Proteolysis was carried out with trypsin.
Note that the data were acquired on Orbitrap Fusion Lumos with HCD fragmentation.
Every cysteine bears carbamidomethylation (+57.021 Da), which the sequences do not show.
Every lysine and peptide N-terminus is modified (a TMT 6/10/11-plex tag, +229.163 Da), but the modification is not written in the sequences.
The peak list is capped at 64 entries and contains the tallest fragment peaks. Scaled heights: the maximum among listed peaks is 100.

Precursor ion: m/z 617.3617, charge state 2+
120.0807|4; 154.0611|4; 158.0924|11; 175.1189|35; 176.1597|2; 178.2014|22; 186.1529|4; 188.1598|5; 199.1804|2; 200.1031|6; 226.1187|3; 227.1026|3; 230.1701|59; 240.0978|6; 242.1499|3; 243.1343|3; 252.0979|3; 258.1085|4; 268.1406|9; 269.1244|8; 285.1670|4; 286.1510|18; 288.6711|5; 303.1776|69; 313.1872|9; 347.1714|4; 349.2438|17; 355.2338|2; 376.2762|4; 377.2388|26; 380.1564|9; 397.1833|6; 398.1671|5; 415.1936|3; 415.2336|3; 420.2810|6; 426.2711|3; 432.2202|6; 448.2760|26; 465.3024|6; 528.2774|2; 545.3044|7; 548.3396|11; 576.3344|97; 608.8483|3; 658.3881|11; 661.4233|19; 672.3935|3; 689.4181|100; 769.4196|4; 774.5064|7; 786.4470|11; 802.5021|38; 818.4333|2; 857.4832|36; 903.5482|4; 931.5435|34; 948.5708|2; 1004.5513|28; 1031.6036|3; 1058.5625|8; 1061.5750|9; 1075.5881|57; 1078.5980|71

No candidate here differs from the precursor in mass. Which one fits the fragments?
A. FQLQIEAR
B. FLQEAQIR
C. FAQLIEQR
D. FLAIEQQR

FAQLIEQR, candidate C. Totals of matched b and y ions: 3 for A, 3 for B, 13 for C and 5 for D.

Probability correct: 99%
Peaks accounted for:
  120.0807 imm(F)
  158.0924 y1-NH3
  175.1189 y1
  200.1031 AQ internal
  230.1701 cleaved tag
  240.0978 EQ-H2O internal
  242.1499 QL internal
  243.1343 IE internal
  258.1085 EQ internal
  285.1670 y2-H2O
  286.1510 y2-NH3
  303.1776 y2
  313.1872 AQL internal
  349.2438 a1
  355.2338 QLI internal
  377.2388 b1
  415.1936 y3-NH3
  420.2810 a2
  426.2711 AQLI internal
  432.2202 y3
  448.2760 b2
  528.2774 y4-NH3
  545.3044 y4
  548.3396 a3
  576.3344 b3
  608.8483 precursor-NH3^2+
  658.3881 y5
  661.4233 a4
  672.3935 b4-NH3
  689.4181 b4
  769.4196 y6-NH3
  774.5064 a5
  786.4470 y6
  802.5021 b5
  857.4832 y7
  903.5482 a6
  931.5435 b6